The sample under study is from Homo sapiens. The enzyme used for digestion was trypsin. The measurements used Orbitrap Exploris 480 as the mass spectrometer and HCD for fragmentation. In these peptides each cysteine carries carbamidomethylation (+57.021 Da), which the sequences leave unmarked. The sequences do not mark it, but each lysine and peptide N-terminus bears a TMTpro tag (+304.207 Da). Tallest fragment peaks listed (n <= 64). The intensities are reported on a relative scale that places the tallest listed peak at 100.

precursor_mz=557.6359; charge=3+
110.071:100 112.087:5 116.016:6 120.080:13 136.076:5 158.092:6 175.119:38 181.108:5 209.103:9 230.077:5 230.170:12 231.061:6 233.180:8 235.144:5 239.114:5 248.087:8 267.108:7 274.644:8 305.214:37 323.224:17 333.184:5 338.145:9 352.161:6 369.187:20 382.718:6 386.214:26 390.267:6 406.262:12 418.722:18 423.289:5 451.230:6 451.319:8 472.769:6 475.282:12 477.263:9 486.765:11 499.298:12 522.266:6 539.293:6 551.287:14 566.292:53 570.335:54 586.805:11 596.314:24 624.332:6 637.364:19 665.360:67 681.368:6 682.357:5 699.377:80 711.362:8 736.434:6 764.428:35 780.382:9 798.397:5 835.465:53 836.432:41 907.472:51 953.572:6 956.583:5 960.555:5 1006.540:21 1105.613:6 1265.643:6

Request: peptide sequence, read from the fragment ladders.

Precursor at m/z 557.6359 and 3+, hence neutral mass 1669.886 Da.

y ladder (C-terminus first), start = water + proton (19.018):
y1 175.119: +156.101 = R
y3 386.214: +211.095 = a gap consistent with N + P
y4 499.298: +113.084 = L/I
y5 570.335: +71.037 = A
y6 699.377: +129.042 = E
y7 836.432: +137.055 = H
y8 907.472: +71.040 = A
y9 1006.540: +99.068 = V
y10 1105.613: +99.073 = V
y11 1265.643: +160.030 = C(+57.02)
From the final y ion to the whole peptide (MH+): 405.25 = T with the terminal +304.21

b series | from N-terminus | start H+ (1.007):
b1 406.262: +405.255 = T with the terminal +304.21
b2 566.292: +160.030 = C(+57.02)
b3 665.360: +99.068 = V
b4 764.428: +99.068 = V
b5 835.465: +71.037 = A

That gives TCVVAHEAL{211.095}R; these steps do not settle the rest. Leu and Ile weigh the same, so both are written L.

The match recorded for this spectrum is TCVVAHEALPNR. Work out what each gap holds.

211.095: PN, 211.096 by calculation
Its calculated mass is 1669.889 Da, and the precursor gives 1669.886.

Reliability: secure
Peak assignments: y1 (175.119), y3 (386.214), y4 (499.298), y5 (570.335), y6 (699.377), y7 (836.432), y7^2 (418.722), y8 (907.472), y9 (1006.540), y10 (1105.613), y11 (1265.643), b1 (406.262), b2 (566.292), b3 (665.360), b4 (764.428), b5 (835.465), b6^2 (486.765), b7^2 (551.287), b8^2 (586.805), y1-NH3 (158.092), y3-NH3 (369.187), y6-H2O (681.368), y6-NH3 (682.357), a3 (637.364), a4 (736.434), internal AH-CO (181.108), internal AH (209.103), internal HE-CO (239.114), internal HE (267.108), internal AHE (338.145), internal HEAL (451.230), immonium H (110.071), immonium R-NH3 (112.087), intact tag (305.214)